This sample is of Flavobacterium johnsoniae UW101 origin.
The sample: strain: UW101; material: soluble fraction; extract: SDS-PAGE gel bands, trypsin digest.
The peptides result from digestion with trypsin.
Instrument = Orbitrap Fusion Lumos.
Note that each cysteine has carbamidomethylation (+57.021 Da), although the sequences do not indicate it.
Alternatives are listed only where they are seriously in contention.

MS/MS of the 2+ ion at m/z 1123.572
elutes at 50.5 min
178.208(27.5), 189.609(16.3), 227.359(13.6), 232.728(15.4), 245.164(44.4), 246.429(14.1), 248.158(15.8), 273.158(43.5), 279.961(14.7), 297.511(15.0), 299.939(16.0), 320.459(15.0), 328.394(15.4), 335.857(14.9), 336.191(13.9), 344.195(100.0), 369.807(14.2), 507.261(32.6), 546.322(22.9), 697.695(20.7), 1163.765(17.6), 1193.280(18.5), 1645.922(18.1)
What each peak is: 248.158 y(2) +TK, 546.322 y(5) +GQI, 273.158 b(2) +[+26.0157]-FV, 344.195 b(3) +A, 507.261 b(4) +Y, 245.164 a(2)
Matches:
- [+26.0157]-FVAYIGAYM[+15.9949]GVQSSAIGQITK	40%
Observed mass: 2245.129 Da